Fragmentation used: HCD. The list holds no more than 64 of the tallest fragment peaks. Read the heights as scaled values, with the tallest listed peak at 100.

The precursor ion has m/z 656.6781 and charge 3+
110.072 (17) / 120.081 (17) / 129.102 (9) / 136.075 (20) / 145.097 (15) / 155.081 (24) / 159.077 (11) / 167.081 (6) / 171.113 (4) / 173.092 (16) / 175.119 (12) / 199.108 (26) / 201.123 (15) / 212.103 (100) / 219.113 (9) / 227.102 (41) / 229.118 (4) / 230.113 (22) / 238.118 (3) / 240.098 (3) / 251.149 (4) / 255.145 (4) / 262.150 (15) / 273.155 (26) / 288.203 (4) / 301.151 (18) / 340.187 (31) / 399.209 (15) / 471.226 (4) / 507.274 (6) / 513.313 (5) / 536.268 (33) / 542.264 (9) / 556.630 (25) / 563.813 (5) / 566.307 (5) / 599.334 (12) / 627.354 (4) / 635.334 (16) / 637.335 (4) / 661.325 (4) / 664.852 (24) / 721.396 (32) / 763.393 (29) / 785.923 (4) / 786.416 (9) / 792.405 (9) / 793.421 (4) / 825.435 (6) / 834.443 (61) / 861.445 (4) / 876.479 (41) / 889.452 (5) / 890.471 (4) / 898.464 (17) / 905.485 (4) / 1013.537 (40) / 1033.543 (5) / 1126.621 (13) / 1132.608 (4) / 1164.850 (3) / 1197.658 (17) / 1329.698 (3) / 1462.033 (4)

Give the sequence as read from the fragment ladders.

Charge 3+ and m/z 656.6781 put the neutral mass of the precursor at 1967.012 Da.

y-ion series, C-terminus onward, starting at 19.018 (water plus a proton):
y1 175.119: +156.101 = R
y2 262.150: +87.031 = S
y3 399.209: +137.059 = H
y4 536.268: +137.059 = H
y5 635.334: +99.066 = V
y6 763.393: +128.059 = Q
y7 876.479: +113.086 = L/I
y8 1013.537: +137.058 = H
y9 1126.621: +113.084 = L/I
y10 1197.658: +71.037 = A
How far from the last y ion to MH+? 770.36 = an unread stretch

b ions in order from the N-terminus, measured from a proton (1.007):
b2 173.092: +172.085 = a mass that would fit A + T
b3 230.113: +57.021 = G
b4 301.151: +71.038 = A

From b 301.151, y 1197.658 and the neutral mass: 470.22 = an unread stretch

Partial sequence: (172.085 Da)GA(470.22 Da)ALHLQVHHSR. Leu and Ile weigh the same, so both are written L.

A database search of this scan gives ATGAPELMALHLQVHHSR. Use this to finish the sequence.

AT accounts for the 172.085 gap (calc. 172.085).
PELM accounts for the 470.22 gap (calc. 470.220).
The peptide's calculated mass is 1967.016 Da.

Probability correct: 0.99
Peak labels:
Imm-H 110.072
a2+ 145.097
b2-H2O+ 155.081
internal-TG 159.077
b2+ 173.092
y1+ 175.119
internal-PE-CO 199.108
b3-H2O+ 212.103
internal-PE 227.102
b3+ 230.113
internal-LH 251.149
y2+ 262.150
a4+ 273.155
b4+ 301.151
internal-PEL 340.187
y3+ 399.209
internal-PELM 471.226
y8++ 507.274
y4+ 536.268
internal-PELMA 542.264
y9++ 563.813
y10++ 599.334
y5+ 635.334
y11++ 664.852
y12++ 721.396
y6+ 763.393
y13++ 785.923
y14-H2O++ 825.435
y14++ 834.443
y15-NH3++ 861.445
y7+ 876.479
y16++ 898.464
y8+ 1013.537
y9+ 1126.621
y10+ 1197.658